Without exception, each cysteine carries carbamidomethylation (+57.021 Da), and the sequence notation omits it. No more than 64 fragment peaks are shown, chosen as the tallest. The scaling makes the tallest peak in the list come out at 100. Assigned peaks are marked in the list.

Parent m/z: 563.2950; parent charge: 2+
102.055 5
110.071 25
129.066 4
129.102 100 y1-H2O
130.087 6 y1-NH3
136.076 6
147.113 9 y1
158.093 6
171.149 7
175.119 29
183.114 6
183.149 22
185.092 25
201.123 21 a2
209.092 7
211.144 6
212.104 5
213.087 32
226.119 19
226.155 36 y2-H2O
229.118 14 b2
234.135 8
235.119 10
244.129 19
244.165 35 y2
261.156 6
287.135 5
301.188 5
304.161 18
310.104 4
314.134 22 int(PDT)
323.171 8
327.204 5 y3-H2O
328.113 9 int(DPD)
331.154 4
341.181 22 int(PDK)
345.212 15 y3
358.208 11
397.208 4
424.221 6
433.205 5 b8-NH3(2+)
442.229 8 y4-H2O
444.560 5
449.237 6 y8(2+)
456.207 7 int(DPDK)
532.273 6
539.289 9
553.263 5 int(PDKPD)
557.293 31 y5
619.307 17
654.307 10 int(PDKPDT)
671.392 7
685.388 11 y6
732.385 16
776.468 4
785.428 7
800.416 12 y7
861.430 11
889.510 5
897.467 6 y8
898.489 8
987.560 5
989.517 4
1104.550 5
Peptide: IDPDKPDTPK
Confidence in the match: secure, 99%
Chemical formula: C49H80N12O18; Mass error: +3.6 ppm; Share of listed intensity explained: 48%; Bond coverage: 7 of 9; Cleavage: one end was not made by the enzyme

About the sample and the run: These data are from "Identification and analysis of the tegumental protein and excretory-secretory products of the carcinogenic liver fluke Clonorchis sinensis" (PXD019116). Species in the dataset: Rattus norvegicus and Clonorchis sinensis. The sample: time: adult stage. The proteins were cleaved with trypsin. The measurements were made on LTQ Orbitrap Elite.